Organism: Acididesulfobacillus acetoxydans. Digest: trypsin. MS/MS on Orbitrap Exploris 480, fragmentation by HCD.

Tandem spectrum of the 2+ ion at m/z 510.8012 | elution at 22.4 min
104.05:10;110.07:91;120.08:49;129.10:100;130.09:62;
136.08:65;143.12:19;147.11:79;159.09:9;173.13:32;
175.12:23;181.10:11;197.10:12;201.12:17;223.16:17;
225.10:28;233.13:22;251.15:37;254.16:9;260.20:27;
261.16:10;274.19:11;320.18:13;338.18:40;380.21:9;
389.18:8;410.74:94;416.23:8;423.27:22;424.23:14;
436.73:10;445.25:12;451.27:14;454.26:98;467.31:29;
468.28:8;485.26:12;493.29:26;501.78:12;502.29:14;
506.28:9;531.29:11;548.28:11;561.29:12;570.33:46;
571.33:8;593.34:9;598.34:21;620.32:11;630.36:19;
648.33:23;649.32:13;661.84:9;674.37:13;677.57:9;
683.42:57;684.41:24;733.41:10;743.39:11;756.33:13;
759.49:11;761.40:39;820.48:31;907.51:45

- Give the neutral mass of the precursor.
  Evaluating 2 × (m/z − 1.00728) gives 1019.588 Da.

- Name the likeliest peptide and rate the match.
  ISHLFYLK (very strong, 99%)

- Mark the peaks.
    110.07 imm(H)
  120.08 imm(F)
  129.10 y1-H2O
  130.09 y1-NH3
  136.08 imm(Y)
  147.11 y1
  173.13 a2
  197.10 SH-CO internal
  201.12 b2
  223.16 HL-CO internal
  225.10 SH internal
  251.15 HL internal
  260.20 y2
  261.16 LF internal
  320.18 b3-H2O
  338.18 b3
  410.74 y6++
  423.27 y3
  424.23 LFY internal
  445.25 y7-H2O++
  451.27 b4
  454.26 y7++
  502.29 precursor-NH3++
  561.29 HLFY internal
  570.33 y4
  598.34 b5
  683.42 y5
  733.41 a6
  743.39 b6-H2O
  761.40 b6
  820.48 y6
  907.51 y7

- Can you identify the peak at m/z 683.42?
  For m/z 683.42, the assignment is y5: the last 5 residues (LFYLK), charge 1+.

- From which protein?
  biotin synthase (DEACI_0592, A0A8S0XAJ5), residues 229 to 236.